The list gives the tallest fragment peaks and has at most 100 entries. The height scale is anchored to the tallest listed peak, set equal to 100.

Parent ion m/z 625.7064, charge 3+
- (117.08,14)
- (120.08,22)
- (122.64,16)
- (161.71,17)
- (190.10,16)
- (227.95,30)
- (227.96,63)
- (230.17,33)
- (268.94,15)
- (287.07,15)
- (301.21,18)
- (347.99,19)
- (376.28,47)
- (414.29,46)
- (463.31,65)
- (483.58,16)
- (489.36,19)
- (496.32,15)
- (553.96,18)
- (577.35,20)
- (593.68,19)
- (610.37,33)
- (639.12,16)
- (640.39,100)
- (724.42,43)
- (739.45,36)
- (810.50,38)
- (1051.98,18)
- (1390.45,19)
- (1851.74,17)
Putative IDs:
- [TMT6plex]-AIPQ[Deamidated]VALDLNFSK[TMT6plex], probability 98%
Mass error: +2.9 ppm | Cleavages seen: 9 of 12 | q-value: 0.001 | Species: Drosophila melanogaster
Explained peaks: b(4) = 640.39, y(2) = 463.31, y(1) = 376.28, b(2) = 414.29, y(4) = 724.42, b(6) = 810.50, b(5) = 739.45, whole tag = 230.17, y(3) = 610.37, imm F = 120.08, b(1) = 301.21

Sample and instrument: Sample: Drosophila melanogaster. Experimental condition: material: embryos; time: 18-24 h after egg laying; extract: anti-HA immunoprecipitation; mixed conditions: BRWD3-HA IP and Oregon-R control IP, 3 replicates each. Digest: trypsin. The spectra come from Orbitrap Fusion, and fragmentation was by HCD.